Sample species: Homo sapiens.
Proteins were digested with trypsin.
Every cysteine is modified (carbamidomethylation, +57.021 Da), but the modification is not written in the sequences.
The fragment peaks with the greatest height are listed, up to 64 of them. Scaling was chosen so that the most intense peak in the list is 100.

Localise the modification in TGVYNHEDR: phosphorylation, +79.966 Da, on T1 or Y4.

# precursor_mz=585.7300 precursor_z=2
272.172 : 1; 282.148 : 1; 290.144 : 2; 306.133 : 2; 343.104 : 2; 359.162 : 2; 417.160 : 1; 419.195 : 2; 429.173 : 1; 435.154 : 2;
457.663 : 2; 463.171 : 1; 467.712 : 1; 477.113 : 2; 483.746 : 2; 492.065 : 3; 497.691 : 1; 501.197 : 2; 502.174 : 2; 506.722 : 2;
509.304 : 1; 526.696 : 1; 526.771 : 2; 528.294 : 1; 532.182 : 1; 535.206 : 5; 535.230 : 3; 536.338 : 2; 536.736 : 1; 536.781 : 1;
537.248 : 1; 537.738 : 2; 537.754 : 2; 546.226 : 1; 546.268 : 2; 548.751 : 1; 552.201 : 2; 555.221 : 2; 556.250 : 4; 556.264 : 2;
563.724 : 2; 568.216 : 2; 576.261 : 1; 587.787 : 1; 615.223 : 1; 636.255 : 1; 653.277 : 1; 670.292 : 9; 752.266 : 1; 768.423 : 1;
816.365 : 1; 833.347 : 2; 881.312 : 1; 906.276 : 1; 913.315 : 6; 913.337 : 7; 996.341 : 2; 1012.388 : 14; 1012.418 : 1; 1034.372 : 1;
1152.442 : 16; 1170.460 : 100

The peptide is TGVY[Phospho]NHEDR; the site is Y4. y8++ at 535.206, y6 at 913.315 and y7 at 1012.388 can be matched with the modification on Y4, but not with it on T1.

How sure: secure, 99%
What each peak is:
290.144,y2
419.195,y3
556.250,y4
670.292,y5
913.315,y6
1012.388,y7
535.206,y8++
615.223,b5
752.266,b6
881.312,b7
996.341,b8
497.691,y7-H2O++
526.696,y8-NH3++
536.736,precursor-H3PO4++
1170.460,precursor